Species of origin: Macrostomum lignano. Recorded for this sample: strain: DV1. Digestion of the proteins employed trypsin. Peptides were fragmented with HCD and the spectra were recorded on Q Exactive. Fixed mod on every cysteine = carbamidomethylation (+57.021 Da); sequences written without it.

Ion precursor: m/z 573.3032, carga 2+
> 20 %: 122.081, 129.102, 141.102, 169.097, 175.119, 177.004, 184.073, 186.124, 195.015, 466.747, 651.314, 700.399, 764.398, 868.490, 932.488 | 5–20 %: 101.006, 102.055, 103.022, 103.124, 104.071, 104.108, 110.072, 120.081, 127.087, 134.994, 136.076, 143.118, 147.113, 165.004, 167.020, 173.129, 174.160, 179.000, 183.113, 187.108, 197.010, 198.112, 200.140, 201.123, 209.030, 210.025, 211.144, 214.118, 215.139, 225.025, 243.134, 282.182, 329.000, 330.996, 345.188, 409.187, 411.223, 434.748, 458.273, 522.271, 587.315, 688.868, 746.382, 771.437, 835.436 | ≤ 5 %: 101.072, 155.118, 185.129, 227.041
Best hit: NVPALEISM[+15.9949]R
Assignment confidence: high, 99%
PTMs: oxidation on M9 | Molecular formula: C48H84N14O16S | Theoretical neutral mass: 1144.5910 Da | Error: +0.7 ppm | Share of listed intensity explained: 41% | Backbone bonds with an ion: 7 of 9 | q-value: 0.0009 | Stretches of unproven order: N1-V2, S8-M9
Assignments:
* 175.12 = y(1)
* 409.19 = y(3)
* 522.27 = y(4)
* 651.31 = y(5)
* 764.40 = y(6)
* 835.44 = y(7)
* 932.49 = y(8)
* 466.75 = y(8)^2+
* 214.12 = b(2)
* 345.19 = y(3)-64
* 458.27 = y(4)-64
* 587.32 = y(5)-64
* 700.40 = y(6)-64
* 746.38 = y(6)-18
* 771.44 = y(7)-64
* 868.49 = y(8)-64
* 434.75 = y(8)-64^2+
* 186.12 = a(2)
* 282.18 = int PAL
* 411.22 = int PALE
* 102.06 = Imm-E